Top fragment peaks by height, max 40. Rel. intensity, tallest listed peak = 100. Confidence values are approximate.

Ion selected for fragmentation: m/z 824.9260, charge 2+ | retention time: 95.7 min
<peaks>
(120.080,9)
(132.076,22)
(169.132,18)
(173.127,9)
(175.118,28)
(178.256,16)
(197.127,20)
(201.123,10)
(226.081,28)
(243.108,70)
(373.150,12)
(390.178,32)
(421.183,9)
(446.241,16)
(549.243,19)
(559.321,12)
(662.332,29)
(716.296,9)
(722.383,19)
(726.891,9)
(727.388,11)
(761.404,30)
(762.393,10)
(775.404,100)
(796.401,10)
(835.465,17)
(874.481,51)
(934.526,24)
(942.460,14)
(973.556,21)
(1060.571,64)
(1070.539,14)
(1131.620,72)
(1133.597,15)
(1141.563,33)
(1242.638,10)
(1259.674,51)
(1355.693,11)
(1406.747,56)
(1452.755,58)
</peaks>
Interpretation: NQFQASVLVIQMDR
Estimated confidence: high
PTMs: none
Precursor mass error: -1.7 ppm
Cleavages seen: 11 of 13
Residues the ladder does not order: N1-Q2, M12-D13
Matched peaks:
<peaks>
(120.080,9) Imm-F
(132.076,22) unknown
(169.132,18) unknown
(173.127,9) unknown
(175.118,28) y1
(178.256,16) unknown
(197.127,20) unknown
(201.123,10) unknown
(226.081,28) b2-NH3
(243.108,70) b2
(373.150,12) b3-NH3
(390.178,32) b3
(421.183,9) y3
(446.241,16) unknown
(549.243,19) y4
(559.321,12) unknown
(662.332,29) y5
(716.296,9) unknown
(722.383,19) unknown
(726.891,9) unknown
(727.388,11) unknown
(761.404,30) y6
(762.393,10) unknown
(775.404,100) unknown
(796.401,10) unknown
(835.465,17) unknown
(874.481,51) y7
(934.526,24) unknown
(942.460,14) unknown
(973.556,21) y8
(1060.571,64) y9
(1070.539,14) unknown
(1131.620,72) y10
(1133.597,15) unknown
(1141.563,33) unknown
(1242.638,10) y11-NH3
(1259.674,51) y11
(1355.693,11) unknown
(1406.747,56) y12
(1452.755,58) unknown
</peaks>

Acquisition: Experimental condition: organism: Saccharomyces cerevisiae. The digestion used trypsin. Fragmentation was carried out by HCD.